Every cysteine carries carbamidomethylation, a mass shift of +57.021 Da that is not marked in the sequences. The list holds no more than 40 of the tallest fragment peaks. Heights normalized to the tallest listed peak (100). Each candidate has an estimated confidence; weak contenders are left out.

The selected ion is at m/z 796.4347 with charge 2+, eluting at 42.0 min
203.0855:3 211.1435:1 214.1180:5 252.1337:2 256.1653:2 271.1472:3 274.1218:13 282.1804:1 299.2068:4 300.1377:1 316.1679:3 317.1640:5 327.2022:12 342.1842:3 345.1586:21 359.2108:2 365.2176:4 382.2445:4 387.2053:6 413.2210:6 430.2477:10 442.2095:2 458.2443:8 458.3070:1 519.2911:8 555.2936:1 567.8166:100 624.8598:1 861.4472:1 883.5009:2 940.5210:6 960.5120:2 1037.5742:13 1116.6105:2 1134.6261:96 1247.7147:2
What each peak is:
y4 458.3070
y8 883.5009
y9 940.5210
y10 1037.5742
y10^2+ 519.2911
y11 1134.6261
y11^2+ 567.8166
y12 1247.7147
b2 203.0855
b3 274.1218
b4 345.1586
b5 458.2443
b6 555.2936
y11-H2O 1116.6105
a4 317.1640
a5 430.2477
int. LP 211.1435
int. AAA 214.1180
int. PPG 252.1337
int. AAL 256.1653
int. ALP 282.1804
int. AAAL 327.2022
int. LPPG 365.2176
ID: MAAALPPGPAQEAIVR
Probability correct: 99%
PTMs: none
Formula: C70H118N20O20S
Bond coverage: 8 of 15
Taxon: Homo sapiens
Observed mass: 1590.855 Da

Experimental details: The sample comes from Homo sapiens. Fragmentation mode: HCD.